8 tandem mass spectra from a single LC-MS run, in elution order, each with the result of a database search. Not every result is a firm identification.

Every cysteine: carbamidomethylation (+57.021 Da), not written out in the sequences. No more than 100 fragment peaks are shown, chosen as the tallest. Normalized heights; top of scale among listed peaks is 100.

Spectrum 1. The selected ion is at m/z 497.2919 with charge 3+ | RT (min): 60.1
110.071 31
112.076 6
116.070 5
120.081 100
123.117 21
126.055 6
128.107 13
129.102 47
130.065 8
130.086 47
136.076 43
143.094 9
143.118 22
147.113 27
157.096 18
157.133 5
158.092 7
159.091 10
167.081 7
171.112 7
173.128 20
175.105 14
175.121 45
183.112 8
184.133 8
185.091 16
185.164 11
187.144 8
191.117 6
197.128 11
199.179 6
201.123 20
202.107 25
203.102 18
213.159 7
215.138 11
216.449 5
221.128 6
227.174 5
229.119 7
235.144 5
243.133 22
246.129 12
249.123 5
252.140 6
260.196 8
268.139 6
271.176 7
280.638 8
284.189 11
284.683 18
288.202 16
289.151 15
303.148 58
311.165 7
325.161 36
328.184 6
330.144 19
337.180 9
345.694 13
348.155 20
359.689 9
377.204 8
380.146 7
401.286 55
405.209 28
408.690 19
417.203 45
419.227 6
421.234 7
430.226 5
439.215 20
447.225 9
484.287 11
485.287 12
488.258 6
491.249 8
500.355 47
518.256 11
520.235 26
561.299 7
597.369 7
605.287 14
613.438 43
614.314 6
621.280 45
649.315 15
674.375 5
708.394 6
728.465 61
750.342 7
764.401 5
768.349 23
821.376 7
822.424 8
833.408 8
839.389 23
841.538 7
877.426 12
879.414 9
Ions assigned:
- y1, 175.121
- y2, 288.202
- y3, 401.286
- y4, 500.355
- y5, 613.438
- y6, 728.465
- b3, 421.234
- b4 2+, 268.139
- b5, 649.315
- b5 2+, 325.161
- b7, 877.426
- b7 2+, 439.215
- y1-NH3, 158.092
- y2-NH3, 271.176
- DLV internal, 328.184
- immonium H, 110.071
Sequence: [+26.0157]-TRHNNLDLVIIR
Probability correct: 0.55

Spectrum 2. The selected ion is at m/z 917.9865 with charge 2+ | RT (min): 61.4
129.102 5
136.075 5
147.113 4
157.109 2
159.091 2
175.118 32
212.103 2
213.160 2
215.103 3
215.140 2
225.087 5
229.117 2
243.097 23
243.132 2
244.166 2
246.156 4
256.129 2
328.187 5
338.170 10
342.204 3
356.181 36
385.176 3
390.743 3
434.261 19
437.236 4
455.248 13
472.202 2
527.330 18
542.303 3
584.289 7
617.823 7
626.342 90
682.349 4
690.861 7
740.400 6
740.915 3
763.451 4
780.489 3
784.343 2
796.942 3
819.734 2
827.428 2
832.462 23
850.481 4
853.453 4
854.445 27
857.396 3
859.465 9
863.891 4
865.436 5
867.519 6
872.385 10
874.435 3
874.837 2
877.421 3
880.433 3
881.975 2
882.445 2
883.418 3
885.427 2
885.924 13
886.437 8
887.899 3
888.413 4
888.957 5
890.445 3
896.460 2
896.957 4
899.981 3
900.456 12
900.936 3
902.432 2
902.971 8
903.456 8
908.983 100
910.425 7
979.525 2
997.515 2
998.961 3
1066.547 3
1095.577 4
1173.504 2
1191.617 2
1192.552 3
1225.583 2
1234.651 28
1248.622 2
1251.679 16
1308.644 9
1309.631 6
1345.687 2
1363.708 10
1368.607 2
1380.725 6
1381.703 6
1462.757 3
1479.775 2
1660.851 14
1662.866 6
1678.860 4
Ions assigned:
- y1, 175.118
- y2, 246.156
- y5, 527.330
- y7, 780.489
- y8, 867.519
- y8 2+, 434.261
- y10 2+, 542.303
- y12, 1251.679
- y12 2+, 626.342
- y13, 1380.725
- y13 2+, 690.861
- y14, 1479.775
- y14 2+, 740.400
- y15 2+, 796.942
- y16 2+, 832.462
- b2, 243.097
- b3, 356.181
- b4, 455.248
- b5, 584.289
- b12, 1308.644
- b16, 1660.851
- y1-H2O, 157.109
- y7-NH3, 763.451
- y8-NH3, 850.481
- y9-NH3, 979.525
- y12-NH3, 1234.651
- y12-NH3 2+, 617.823
- y13-NH3, 1363.708
- y13-NH3 2+, 682.349
- y14-NH3, 1462.757
- b2-H2O, 225.087
- b3-H2O, 338.170
- b4-H2O, 437.236
- a2, 215.103
- a3, 328.187
- precursor-H2O 2+, 908.983
- LV internal, 213.160
- VE internal, 229.117
- PAS internal, 256.129
- LVE internal, 342.204
- PASES internal, 472.202
Sequence: [+42.0106]-EALVEPASESPRPALAR
Probability correct: 0.85
PTMs: acetylation on the N-terminus | Organism: Mus musculus | Order not shown by the fragments: P6-A7, S8-E9, P11-R12, P13-L15

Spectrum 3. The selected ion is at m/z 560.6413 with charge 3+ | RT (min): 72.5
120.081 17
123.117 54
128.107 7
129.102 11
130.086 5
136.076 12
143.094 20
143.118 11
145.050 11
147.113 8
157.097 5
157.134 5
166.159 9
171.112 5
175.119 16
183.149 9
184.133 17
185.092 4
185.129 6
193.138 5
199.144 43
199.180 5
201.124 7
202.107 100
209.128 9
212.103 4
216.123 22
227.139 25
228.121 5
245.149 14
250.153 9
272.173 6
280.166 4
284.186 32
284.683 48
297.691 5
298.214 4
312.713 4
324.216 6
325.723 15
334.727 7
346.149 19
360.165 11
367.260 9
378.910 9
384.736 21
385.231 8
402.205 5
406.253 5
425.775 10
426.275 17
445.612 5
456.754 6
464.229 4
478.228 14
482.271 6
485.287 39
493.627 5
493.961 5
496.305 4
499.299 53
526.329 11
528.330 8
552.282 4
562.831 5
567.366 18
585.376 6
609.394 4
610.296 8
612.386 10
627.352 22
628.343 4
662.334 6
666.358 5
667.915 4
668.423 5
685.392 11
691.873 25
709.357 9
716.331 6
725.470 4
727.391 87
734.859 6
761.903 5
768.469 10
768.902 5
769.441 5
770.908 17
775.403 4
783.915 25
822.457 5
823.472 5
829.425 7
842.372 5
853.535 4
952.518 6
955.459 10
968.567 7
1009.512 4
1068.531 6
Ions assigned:
- y1, 175.119
- y4, 499.299
- y4 2+, 250.153
- y5, 612.386
- y6, 725.470
- y9 2+, 562.831
- y10 2+, 627.352
- y11 2+, 691.873
- y12 2+, 727.391
- y13 2+, 770.908
- b2, 227.139
- b8 2+, 478.228
- b9, 1068.531
- y4-NH3, 482.271
- y13-H2O 2+, 761.903
- b2-H2O, 209.128
- b3-H2O, 280.166
- a2, 199.144
Sequence: [+26.0157]-LSAEERDQLLPNLR
Probability correct: 0.70

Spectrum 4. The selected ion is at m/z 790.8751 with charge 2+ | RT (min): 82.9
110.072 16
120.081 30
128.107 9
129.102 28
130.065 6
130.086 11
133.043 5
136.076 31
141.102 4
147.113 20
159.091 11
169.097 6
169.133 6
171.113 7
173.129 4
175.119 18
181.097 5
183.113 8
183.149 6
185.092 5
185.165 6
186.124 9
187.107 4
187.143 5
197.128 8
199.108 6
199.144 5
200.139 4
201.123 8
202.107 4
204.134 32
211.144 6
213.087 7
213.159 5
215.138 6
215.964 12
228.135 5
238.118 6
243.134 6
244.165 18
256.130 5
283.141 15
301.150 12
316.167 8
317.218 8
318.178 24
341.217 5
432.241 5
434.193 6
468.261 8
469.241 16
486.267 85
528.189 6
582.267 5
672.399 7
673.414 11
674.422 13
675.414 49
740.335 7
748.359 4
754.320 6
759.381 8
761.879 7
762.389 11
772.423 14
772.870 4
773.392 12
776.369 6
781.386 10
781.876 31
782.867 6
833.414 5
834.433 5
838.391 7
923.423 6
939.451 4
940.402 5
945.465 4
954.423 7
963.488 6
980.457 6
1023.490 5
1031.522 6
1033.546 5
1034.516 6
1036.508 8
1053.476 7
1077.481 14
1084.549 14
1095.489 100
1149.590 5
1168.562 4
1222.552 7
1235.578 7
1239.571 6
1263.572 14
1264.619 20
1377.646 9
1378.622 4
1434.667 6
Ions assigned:
- y1, 147.113
- y2, 204.134
- y3, 318.178
- y5, 486.267
- y6 2+, 301.150
- y7, 748.359
- y11, 1239.571
- b7, 980.457
- b8, 1095.489
- b10, 1263.572
- b11, 1377.646
- b12, 1434.667
- y1-H2O, 129.102
- y1-NH3, 130.086
- y2-H2O, 186.124
- y2-NH3, 187.107
- y5-NH3, 469.241
- y11-NH3, 1222.552
- b8-H2O, 1077.481
- a1, 128.107
- a10, 1235.578
- precursor-H2O 2+, 781.876
- PA-CO internal, 141.102
- PA internal, 169.097
- DP-CO internal, 185.092
- DP internal, 213.087
- PAN internal, 283.141
- DRYF internal, 582.267
- immonium F, 120.081
- immonium Y, 136.076
- immonium W, 159.091
Sequence: [+42.0106]-LWGDRYFDPANGK
Probability correct: 0.90
PTMs: acetylation on the N-terminus | Organism: Mus musculus | Order not shown by the fragments: L1-W2, G3-Y6, P9-A10

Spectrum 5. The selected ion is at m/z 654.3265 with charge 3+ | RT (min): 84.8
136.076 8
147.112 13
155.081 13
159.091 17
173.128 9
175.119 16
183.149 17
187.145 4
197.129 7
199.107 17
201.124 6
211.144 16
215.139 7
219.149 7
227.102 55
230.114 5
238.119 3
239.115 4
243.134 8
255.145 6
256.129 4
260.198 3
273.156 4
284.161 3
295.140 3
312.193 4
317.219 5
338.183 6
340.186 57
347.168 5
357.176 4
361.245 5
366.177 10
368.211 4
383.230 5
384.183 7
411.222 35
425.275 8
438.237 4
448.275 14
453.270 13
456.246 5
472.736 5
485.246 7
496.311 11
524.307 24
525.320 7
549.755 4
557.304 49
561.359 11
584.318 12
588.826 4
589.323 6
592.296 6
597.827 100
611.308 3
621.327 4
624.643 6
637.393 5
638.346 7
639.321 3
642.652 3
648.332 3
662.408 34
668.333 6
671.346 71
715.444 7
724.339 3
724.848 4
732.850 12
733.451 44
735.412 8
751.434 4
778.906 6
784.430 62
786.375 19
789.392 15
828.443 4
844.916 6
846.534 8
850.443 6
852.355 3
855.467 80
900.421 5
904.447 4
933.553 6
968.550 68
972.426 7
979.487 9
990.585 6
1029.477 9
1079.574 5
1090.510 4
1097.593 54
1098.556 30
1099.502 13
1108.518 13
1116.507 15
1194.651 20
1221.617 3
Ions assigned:
- y1, 147.112
- y2, 260.198
- y3, 317.219
- y6, 735.412
- y6 2+, 368.211
- y7, 850.443
- y8, 979.487
- y9, 1108.518
- y10, 1221.617
- y10 2+, 611.308
- y11 2+, 668.333
- y12 2+, 732.850
- y13 2+, 789.392
- b2, 155.081
- b3, 256.129
- b4, 384.183
- y9-H2O, 1090.510
- y12-NH3 2+, 724.339
- y14-NH3 2+, 844.916
- b3-H2O, 238.119
- b4-H2O, 366.177
- precursor-H2O 3+, 648.332
Sequence: [+26.0157]-AGTQIENIEEDFRDGLK
Probability correct: 0.35

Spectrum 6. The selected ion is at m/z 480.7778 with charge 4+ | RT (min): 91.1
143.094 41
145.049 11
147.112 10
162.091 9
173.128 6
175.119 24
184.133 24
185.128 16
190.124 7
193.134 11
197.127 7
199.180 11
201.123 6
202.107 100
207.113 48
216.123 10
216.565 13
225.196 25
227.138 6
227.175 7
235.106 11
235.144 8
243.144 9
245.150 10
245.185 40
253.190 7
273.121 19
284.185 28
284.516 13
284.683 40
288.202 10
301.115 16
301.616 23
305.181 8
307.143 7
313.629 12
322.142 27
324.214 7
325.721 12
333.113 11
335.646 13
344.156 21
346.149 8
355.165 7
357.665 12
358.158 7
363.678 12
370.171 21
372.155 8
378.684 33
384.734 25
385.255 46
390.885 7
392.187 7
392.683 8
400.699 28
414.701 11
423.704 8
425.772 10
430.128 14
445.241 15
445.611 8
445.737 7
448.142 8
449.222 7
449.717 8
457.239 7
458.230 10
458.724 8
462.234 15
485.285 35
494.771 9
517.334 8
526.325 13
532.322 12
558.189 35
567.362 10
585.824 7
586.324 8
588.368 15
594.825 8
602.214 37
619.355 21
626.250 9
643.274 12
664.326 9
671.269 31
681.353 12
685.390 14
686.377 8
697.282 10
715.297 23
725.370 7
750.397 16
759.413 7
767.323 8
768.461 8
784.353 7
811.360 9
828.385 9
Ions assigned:
- y1, 175.119
- y2, 288.202
- y3, 385.255
- y3 2+, 193.134
- y4, 532.322
- y5, 619.355
- b2, 253.190
- b7 2+, 445.241
- b8 2+, 494.771
- b10 2+, 594.825
- b10-H2O 2+, 585.824
- b10-NH3 2+, 586.324
- b12-NH3 2+, 686.377
- b13-H2O 2+, 759.413
- a2, 225.196
Sequence: [+26.0157]-IIKPCNHVLSLSFPIR
Probability correct: 0.35

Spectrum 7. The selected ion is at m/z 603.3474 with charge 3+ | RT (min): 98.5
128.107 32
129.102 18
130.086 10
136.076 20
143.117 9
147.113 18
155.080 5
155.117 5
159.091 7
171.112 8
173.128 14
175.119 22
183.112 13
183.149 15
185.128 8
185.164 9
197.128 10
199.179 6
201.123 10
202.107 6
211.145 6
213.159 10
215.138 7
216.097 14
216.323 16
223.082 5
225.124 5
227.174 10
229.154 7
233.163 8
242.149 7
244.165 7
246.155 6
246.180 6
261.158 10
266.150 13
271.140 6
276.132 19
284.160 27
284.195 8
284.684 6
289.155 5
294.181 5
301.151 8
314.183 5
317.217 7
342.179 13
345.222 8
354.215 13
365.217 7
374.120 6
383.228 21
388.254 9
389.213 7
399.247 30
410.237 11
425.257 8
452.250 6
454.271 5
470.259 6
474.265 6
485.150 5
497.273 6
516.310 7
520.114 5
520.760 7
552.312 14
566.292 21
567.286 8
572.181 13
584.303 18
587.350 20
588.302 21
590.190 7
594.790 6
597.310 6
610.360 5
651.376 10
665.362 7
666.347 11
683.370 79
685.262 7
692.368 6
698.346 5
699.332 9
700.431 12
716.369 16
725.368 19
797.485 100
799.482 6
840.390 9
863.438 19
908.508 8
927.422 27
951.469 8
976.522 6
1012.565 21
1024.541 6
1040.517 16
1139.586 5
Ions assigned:
- y1, 147.113
- y2, 246.180
- y3, 317.217
- y4, 388.254
- y5, 516.310
- y6, 587.350
- y6 2+, 294.181
- y7, 700.431
- y8, 797.485
- y8 2+, 399.247
- b2, 284.160
- b3, 383.228
- b4, 470.259
- b5, 584.303
- b6, 683.370
- y1-H2O, 129.102
- y1-NH3, 130.086
- y2-NH3, 229.154
- b2-H2O, 266.150
- b3-H2O, 365.217
- b4-H2O, 452.250
- b5-H2O, 566.292
- b6-H2O, 665.362
- b6-NH3, 666.347
- a1, 128.107
- AV-CO internal, 143.117
- AV internal, 171.112
- LS-CO internal, 173.128
- LS-H2O internal, 183.112
- PL-CO internal, 183.149
- LA internal, 185.128
- VL-CO internal, 185.164
- LS internal, 201.123
- PL internal, 211.145
- VL internal, 213.159
- SQ internal, 216.097
- AAV internal, 242.149
- AQA internal, 271.140
- VSN internal, 301.151
- AQAA internal, 342.179
- QPLA internal, 410.237
- PLAQAA internal, 552.312
Sequence: [+42.0106]-LQVSNVLSQPLAQAAVK
Probability correct: 0.75

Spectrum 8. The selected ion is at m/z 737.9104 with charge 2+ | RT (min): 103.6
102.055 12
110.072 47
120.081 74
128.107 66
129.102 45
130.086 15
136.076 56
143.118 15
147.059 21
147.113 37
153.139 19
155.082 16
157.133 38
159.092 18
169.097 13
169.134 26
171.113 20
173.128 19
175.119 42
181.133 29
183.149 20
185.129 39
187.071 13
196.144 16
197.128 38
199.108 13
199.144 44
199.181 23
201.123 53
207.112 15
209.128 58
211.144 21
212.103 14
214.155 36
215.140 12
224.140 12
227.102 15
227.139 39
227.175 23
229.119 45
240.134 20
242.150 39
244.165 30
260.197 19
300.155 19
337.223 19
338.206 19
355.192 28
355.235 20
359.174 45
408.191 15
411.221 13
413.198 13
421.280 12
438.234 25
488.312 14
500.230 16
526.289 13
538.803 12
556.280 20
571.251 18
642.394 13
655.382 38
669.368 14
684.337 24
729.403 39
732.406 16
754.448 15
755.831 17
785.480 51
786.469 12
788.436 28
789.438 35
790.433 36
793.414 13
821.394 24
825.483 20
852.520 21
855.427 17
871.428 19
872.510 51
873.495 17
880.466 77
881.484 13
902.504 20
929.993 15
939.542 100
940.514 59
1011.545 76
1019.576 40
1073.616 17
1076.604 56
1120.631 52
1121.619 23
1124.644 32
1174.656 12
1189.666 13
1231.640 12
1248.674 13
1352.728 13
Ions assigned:
- y1, 147.113
- y2, 260.197
- y4, 488.312
- y7, 785.480
- y8, 872.510
- y9, 1019.576
- y10, 1120.631
- y11, 1248.674
- b2, 227.139
- b3, 355.192
- y1-H2O, 129.102
- y1-NH3, 130.086
- y11-NH3, 1231.640
- b2-H2O, 209.128
- b4-H2O, 438.234
- a1, 128.107
- a2, 199.144
- precursor-NH3 2+, 729.403
- PSIDI internal, 526.289
- immonium F, 120.081
Sequence: [+42.0106]-LAQTFSPSIDILK
Probability correct: 0.75

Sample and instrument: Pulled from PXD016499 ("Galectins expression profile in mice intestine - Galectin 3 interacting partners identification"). The material is from Mus musculus. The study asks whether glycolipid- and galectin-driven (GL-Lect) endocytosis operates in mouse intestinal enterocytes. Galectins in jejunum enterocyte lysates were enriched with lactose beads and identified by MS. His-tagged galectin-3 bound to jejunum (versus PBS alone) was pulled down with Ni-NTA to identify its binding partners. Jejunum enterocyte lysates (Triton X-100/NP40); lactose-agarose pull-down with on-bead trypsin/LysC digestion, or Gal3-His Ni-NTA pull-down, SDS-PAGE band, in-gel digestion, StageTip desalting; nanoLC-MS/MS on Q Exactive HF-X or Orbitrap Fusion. Experimental condition: strain: C57BL/6; material: jejunum enterocytes. Digest: trypsin. Fragmentation = HCD.